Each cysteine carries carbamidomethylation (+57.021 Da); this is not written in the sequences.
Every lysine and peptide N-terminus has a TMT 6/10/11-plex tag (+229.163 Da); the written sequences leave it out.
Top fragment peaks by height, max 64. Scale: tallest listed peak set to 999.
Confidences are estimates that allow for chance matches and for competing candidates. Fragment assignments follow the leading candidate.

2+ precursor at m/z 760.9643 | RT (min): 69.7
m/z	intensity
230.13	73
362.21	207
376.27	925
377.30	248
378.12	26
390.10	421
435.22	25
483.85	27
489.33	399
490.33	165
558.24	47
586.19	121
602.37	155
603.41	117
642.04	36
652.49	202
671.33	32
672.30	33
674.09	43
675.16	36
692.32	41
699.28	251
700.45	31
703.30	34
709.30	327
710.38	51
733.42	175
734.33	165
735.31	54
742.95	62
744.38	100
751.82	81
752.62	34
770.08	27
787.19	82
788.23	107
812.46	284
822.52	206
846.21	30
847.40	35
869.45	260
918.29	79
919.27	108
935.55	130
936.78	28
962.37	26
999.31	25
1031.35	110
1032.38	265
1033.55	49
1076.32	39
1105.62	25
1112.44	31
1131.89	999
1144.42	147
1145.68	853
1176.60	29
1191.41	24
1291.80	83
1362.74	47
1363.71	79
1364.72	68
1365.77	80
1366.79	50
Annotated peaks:
m/z 1131.89: y11
m/z 390.10: b1
m/z 709.30: y7
m/z 812.46: b5
m/z 869.45: b6
m/z 699.28: b4
m/z 362.21: a1
m/z 822.52: y8
m/z 652.49: y6
m/z 935.55: y9
m/z 586.19: b3
m/z 751.82: parent-H2O²⁺
m/z 710.38: y7 isotope
m/z 558.24: a3
m/z 692.32: y7-NH3
m/z 671.33: a4
m/z 700.45: b4 isotope
m/z 1176.60: b9
Match: CPVLLGPPLLGR
Assignment confidence: 99%
Modified residues: only the fixed ones | Theoretical neutral mass: 1519.9111 Da | Precursor mass error: +1.9 ppm | Explained intensity: 41% | Bond coverage: 6 of 11 | Source protein: Monocarboxylate transporter 1 (SLC16A1, P53985) | Position in protein: 400-411 | Organism: Homo sapiens | Specificity: one end was not made by the enzyme | Residues the ladder does not order: P2-V3, P7-L9, L10-R12

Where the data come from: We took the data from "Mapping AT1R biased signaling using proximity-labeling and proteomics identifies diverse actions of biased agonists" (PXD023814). This sample is of Homo sapiens origin. Experimental condition: material: cells (streptavidin-enriched proximity-labeled proteins); genotype: doxycycline-inducible AT1R-APEX overexpression; extract: biotin-streptavidin enrichment; method: TMT multiplexed labeling, Orbitrap. Peptides were produced with trypsin as the protease. Frag. method: CID. Fragments were measured at unit resolution, so match them within 0.5 m/z.